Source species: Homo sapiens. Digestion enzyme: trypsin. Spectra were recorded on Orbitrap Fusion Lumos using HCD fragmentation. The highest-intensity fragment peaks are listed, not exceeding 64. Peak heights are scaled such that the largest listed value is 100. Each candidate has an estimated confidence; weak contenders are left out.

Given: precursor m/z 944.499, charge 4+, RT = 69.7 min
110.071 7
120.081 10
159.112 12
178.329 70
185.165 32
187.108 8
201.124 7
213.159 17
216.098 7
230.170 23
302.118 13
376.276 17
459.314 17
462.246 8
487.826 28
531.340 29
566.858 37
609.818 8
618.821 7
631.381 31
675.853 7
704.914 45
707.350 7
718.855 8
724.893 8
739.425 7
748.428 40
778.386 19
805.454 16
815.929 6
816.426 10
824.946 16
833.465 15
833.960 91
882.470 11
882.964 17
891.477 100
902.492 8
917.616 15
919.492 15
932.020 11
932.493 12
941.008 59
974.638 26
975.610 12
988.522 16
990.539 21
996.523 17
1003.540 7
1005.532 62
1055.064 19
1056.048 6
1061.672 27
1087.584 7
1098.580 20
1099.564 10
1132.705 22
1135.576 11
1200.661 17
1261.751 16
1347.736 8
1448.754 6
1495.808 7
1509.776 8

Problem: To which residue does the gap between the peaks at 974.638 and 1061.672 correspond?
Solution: The distance between the peaks is 87.034, which fits the residue mass of serine (S), 87.032.

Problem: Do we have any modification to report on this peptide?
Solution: Yes. To be listed: a TMT 6/10/11-plex tag on K31 and a TMT 6/10/11-plex tag on K32.

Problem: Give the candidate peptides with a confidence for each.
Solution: LVSQTGPVHAPIFTMSVEVDGNSFEASGPSK(tmt)K(tmt) 99%

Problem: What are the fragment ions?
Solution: 110.071 imm. H, 120.081 imm. F, 159.112 int VS-CO, 185.165 a2, 187.108 int VS, 213.159 b2, 216.098 int SQ, 230.170 whole tag, 376.276 y1, 459.314 y4 2+, 487.826 y5 2+, 531.340 y6 2+, 566.858 y7 2+, 631.381 y8 2+, 704.914 y9 2+, 724.893 b14 2+, 739.425 y10-H2O 2+, 748.428 y10 2+, 805.454 y11 2+, 824.946 y12-H2O 2+, 833.960 y12 2+, 882.470 y13-H2O 2+, 882.964 y13-NH3 2+, 891.477 y13 2+, 917.616 y4, 919.492 b9, 932.493 y14-NH3 2+, 941.008 y14 2+, 974.638 y5, 988.522 b19-H2O 2+, 990.539 b10, 996.523 y15-H2O 2+, 1005.532 y15 2+, 1055.064 y16 2+, 1061.672 y6, 1087.584 b11, 1098.580 y17 2+, 1132.705 y7, 1200.661 b12, 1261.751 y8, 1347.736 b13

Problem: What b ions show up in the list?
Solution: b2, b9, b10, b11, b12, b13 and b14.